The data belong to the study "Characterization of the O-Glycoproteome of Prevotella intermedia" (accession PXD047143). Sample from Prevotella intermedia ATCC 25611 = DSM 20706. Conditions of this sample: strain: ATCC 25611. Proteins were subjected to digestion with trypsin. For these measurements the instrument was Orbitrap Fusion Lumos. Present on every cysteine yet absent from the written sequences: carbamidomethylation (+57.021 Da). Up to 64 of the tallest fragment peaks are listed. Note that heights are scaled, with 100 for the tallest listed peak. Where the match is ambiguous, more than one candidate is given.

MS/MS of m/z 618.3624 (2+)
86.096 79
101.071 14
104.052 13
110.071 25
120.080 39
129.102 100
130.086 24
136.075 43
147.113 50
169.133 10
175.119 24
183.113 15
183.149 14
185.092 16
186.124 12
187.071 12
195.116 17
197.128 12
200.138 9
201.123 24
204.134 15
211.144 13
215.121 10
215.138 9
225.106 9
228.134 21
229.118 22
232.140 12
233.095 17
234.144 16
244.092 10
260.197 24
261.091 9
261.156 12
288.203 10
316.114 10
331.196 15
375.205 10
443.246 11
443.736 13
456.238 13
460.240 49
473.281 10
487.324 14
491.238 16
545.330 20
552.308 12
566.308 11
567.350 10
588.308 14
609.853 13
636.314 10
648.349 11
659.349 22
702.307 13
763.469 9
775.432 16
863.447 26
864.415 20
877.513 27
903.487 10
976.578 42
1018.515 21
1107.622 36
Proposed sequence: KMVNYLNLLK, 99%
Calculated mass: 1234.7108 Da
Precursor error: -0.4 ppm
Neutral mass: 1234.710 Da
Matched peaks:
147.113,y1+
260.197,y2+
487.324,y4+
763.469,y6+
877.513,y7+
976.578,y8+
1107.622,y9+
636.314,b5+
375.205,b6++
863.447,b7+
129.102,y1-H2O+
130.086,y1-NH3+
609.853,precursor-NH3++
86.096,Imm-L/I
104.052,Imm-M
136.075,Imm-Y